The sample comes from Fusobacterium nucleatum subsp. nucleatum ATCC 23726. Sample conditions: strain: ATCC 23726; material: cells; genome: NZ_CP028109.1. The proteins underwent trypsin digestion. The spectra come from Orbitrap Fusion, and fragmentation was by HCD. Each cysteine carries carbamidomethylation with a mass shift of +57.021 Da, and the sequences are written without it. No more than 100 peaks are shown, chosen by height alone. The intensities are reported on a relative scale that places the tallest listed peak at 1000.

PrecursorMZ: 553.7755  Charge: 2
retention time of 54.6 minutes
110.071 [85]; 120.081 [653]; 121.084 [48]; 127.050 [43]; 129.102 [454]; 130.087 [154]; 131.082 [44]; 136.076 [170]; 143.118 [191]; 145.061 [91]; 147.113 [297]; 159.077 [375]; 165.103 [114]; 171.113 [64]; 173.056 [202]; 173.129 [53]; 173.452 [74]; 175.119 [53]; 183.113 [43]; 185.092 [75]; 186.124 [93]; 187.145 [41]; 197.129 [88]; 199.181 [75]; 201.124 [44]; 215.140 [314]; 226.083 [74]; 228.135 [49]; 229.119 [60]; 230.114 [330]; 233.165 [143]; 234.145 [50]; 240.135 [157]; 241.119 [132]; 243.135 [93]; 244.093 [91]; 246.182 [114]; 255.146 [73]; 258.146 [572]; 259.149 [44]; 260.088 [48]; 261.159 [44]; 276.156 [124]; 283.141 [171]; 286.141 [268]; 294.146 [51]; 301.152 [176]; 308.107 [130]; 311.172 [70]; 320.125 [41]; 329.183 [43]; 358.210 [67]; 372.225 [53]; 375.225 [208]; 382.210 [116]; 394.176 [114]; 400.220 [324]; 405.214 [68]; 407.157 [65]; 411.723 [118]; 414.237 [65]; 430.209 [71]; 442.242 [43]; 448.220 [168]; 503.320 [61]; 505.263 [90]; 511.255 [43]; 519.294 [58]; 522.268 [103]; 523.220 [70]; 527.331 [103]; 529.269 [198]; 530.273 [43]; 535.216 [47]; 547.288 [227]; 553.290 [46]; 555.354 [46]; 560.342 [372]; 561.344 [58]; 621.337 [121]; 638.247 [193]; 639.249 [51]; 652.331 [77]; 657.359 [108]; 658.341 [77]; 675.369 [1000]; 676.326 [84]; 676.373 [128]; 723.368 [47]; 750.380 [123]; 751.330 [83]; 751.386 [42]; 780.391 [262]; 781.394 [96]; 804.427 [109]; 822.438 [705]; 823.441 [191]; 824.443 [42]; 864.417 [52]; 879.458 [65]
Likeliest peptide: ENIEVYSPR
ID confidence: fairly high, 90%
Other candidates: nothing close
Elemental formula: C48H75N13O17 | Calculated monoisotopic mass: 1105.5404 Da | Error: -3.6 ppm | Explained intensity: 7% | Bond coverage: 5 of 8 | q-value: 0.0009 | Source protein: DNA 3'-5' helicase (HMPREF0397_2080, D5RFU5) | Position in protein: 399-407 | Taxon: Fusobacterium nucleatum | Neutral mass: 1105.536 Da
Fragment annotation: 175.119 = y1 | 522.268 = y4 | 621.337 = y5 | 311.172 = y5++ | 750.380 = y6 | 244.093 = b2 | 255.146 = y2-NH3 | 226.083 = b2-H2O | 329.183 = a3 | 136.076 = imm. Y | 751.386 = y6 isotope